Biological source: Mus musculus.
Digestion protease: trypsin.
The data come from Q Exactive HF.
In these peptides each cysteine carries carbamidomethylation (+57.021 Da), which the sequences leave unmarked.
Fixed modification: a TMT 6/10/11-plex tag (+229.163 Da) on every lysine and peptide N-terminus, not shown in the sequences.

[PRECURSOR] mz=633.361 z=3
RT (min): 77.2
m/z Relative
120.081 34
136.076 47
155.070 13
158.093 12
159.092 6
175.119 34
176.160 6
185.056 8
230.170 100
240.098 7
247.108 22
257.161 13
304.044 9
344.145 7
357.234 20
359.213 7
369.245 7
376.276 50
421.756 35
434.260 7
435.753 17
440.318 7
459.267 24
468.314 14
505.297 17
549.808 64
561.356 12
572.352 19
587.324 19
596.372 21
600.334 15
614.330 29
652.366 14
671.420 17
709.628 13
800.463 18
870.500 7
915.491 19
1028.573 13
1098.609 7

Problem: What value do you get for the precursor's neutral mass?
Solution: 1897.061 Da = 3 × (m/z − 1.00728).

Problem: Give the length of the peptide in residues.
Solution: The peptide has 14 residues.

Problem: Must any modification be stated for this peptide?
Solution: No, none.

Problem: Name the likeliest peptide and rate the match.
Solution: RVQQEIDEVIGQVR
Posterior probability: 0.99

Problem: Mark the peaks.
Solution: 175.119 is y1+; 459.267 is y4+; 572.352 is y5+; 671.420 is y6+; 800.463 is y7+; 915.491 is y8+; 1028.573 is y9+; 870.500 is b5+; 435.753 is b5++; 1098.609 is b7+; 549.808 is b7++; 614.330 is b8++; 158.093 is y1-NH3+; 257.161 is y2-NH3+; 468.314 is b2-NH3+; 596.372 is b3-NH3+; 344.145 is int DEV; 230.170 is cleaved tag